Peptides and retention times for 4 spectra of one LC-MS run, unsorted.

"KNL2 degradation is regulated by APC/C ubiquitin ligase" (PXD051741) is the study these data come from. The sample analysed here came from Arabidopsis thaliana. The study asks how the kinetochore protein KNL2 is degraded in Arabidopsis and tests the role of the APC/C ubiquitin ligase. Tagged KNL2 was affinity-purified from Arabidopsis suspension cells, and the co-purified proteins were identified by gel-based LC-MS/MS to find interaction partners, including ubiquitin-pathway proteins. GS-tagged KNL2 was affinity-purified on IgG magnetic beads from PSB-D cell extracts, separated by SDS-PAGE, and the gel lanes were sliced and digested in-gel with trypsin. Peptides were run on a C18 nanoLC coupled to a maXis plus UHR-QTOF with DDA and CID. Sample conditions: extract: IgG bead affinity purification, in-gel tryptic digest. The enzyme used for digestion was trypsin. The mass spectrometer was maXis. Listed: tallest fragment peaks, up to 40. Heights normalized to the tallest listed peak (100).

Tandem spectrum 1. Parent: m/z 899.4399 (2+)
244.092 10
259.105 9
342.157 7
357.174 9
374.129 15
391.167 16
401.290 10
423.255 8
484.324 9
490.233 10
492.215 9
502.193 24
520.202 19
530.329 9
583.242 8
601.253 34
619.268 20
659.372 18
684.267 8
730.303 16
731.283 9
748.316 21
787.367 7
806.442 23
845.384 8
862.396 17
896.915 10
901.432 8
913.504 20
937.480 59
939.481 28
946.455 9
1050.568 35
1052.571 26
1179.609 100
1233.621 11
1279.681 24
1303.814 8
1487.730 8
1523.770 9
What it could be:
#1 EFDQVEIMFEELLR [very high, 99%]
Marked peaks:
401.290: y3
530.329: y4
659.372: y5
806.442: y6
937.480: y7
1050.568: y8
1179.609: y9
520.202: b4
619.268: b5
748.316: b6
259.105: b2-H2O
374.129: b3-H2O
502.193: b4-H2O
730.303: b6-H2O
731.283: b6-NH3
244.092: internal-DQ
357.174: internal-QVE
490.233: internal-FDQV
tR = 86.0 min

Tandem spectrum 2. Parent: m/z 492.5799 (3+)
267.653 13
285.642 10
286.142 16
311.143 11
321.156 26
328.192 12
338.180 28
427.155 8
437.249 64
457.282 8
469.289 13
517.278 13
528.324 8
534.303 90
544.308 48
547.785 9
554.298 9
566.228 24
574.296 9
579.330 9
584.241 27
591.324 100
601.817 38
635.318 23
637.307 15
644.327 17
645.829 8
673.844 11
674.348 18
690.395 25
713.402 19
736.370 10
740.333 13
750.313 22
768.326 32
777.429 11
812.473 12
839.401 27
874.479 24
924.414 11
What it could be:
#1 EGSDGRPSVGPVYR [very high, 99%]
Marked peaks:
338.180: y2
437.249: y3
534.303: y4
267.653: y4(2+)
591.324: y5
690.395: y6
777.429: y7
874.479: y8
544.308: y10(2+)
601.817: y11(2+)
673.844: y13(2+)
321.156: y2-NH3
517.278: y4-NH3
574.296: y5-NH3
584.241: b6-H2O
768.326: b8-H2O
924.414: b10-H2O
674.348: y13(2+) iso1
tR = 24.4 min

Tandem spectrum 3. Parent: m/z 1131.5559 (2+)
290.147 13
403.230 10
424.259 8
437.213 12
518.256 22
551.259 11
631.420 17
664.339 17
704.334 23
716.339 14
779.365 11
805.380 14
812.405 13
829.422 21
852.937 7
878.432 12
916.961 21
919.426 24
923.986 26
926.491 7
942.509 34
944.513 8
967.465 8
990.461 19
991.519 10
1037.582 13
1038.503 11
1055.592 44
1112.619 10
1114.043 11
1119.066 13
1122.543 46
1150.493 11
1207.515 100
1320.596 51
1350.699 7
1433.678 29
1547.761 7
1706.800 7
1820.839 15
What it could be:
#1 SVAALNC[+57.0215]IILGC[+57.0215]ANTWDLDR [very high, 99%]
Marked peaks:
290.147: y2
403.230: y3
518.256: y4
704.334: y5
805.380: y6
919.426: y7
990.461: y8
1150.493: y9
1207.515: y10
1320.596: y11
1433.678: y12
1706.800: y14
1820.839: y15
967.465: y16(2+)
1038.503: y18(2+)
716.339: b7
829.422: b8
942.509: b9
1055.592: b10
1112.619: b11
424.259: b5-H2O
1037.582: b10-H2O
1122.543: precursor-H2O(2+)
tR = 67.4 min

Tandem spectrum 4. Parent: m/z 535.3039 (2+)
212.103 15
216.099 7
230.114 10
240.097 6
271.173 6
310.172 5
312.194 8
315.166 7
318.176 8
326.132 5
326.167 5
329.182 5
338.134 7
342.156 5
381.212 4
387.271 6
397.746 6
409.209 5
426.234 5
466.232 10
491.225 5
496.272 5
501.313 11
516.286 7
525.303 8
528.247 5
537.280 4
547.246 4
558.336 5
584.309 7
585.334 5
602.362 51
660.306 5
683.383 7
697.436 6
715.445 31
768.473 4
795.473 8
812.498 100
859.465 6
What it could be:
#1 QEPLTNVLR [very high, 99%]
Marked peaks:
387.271: y3
501.313: y4
602.362: y5
715.445: y6
812.498: y7
271.173: y2-NH3
585.334: y5-NH3
697.436: y6-H2O
795.473: y7-NH3
397.746: y7-H2O(2+)
240.097: b2-H2O
338.134: b3-NH3
230.114: a2
216.099: internal-TN
315.166: internal-TNV
329.182: internal-LTN
426.234: internal-PLTN
525.303: internal-PLTNV
tR = 34.9 min